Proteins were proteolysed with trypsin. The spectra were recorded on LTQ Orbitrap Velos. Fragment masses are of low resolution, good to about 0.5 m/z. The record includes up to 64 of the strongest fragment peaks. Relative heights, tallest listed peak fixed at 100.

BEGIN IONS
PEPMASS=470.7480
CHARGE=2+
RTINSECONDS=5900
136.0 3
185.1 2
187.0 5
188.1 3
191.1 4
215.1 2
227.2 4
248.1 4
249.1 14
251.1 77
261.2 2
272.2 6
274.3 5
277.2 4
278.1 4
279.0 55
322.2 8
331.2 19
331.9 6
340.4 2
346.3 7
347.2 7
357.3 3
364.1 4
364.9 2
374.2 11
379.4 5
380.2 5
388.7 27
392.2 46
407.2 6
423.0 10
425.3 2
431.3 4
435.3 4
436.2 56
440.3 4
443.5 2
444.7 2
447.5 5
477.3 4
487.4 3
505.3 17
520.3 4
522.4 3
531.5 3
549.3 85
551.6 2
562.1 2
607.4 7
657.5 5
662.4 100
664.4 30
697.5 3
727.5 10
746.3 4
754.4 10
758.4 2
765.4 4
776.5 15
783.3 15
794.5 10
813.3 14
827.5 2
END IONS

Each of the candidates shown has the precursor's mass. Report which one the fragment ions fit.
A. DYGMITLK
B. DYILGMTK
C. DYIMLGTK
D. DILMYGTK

B, i.e. DYILGMTK.

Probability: 99%
Interpreted peaks: 136.0 (imm. Y); 248.1 (y2); 251.1 (a2); 261.2 (b2-H2O); 279.0 (b2); 374.2 (b3-H2O); 392.2 (b3); 436.2 (y4); 487.4 (b4-H2O); 505.3 (b4); 549.3 (y5); 662.4 (y6); 776.5 (b7-H2O); 794.5 (b7)